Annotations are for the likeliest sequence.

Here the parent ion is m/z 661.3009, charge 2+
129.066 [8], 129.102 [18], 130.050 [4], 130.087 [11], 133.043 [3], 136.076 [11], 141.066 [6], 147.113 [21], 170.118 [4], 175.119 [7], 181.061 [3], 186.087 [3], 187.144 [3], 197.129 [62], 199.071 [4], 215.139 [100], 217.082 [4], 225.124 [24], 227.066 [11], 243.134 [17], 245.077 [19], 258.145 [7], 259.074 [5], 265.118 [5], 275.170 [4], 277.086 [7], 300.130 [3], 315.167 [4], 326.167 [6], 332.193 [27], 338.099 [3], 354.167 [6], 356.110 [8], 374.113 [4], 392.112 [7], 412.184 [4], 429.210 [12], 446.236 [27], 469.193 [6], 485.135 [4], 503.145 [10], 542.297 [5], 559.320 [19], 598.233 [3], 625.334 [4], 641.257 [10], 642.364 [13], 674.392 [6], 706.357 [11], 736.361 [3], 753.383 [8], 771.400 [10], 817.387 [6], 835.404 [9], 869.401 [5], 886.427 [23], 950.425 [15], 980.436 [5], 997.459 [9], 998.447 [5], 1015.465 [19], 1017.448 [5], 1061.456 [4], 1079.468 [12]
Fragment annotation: 147.113 (y1 +K); 275.170 (y2 +Q); 332.193 (y3 +G); 446.236 (y4 +N); 559.320 (y5 +L); 706.357 (y6 +M[Oxidation]); 835.404 (y7 +E); 950.425 (y8 +D); 1079.468 (y9 +E); 243.134 (b2 +EL); 129.102 (y1-H2O); 130.087 (y1-NH3); 258.145 (y2-NH3); 315.167 (y3-NH3); 429.210 (y4-NH3); 542.297 (y5-NH3); 771.400 (y7-CH4SO); 817.387 (y7-H2O); 886.427 (y8-CH4SO); 1015.465 (y9-CH4SO); 1061.456 (y9-H2O); 225.124 (b2-H2O); 354.167 (b3-H2O); 469.193 (b4-H2O); 598.233 (b5-H2O); 215.139 (a2); 186.087 (internal GQ); 217.082 (internal ED-CO); 227.066 (internal ED-H2O); 245.077 (internal ED); 259.074 (internal EM[Oxidation]-H2O); 277.086 (internal EM[Oxidation]); 300.130 (internal NGQ); 392.112 (internal DEM[Oxidation])
Ranked matches:
#1 ELEDEM[Oxidation]LNGQK (prob. 0.99)
Formula: C53H88N14O23S
Explained intensity: 67%
Cleavages seen: 9 of 10
Observed mass: 1320.587 Da
Residues the ladder does not order: E1-L2

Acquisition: The study covers Spodoptera frugiperda and Trichoplusia ni. Sample conditions: strain: Sf21; material: cells; extract: tryptic peptides, high pH reversed-phase prefractionated; method: MaxQuant Andromeda peak list, HCD FTMS. Proteolysis: trypsin. Multiply charged fragments may be listed at their singly charged m/z, since the data were charge-deconvoluted.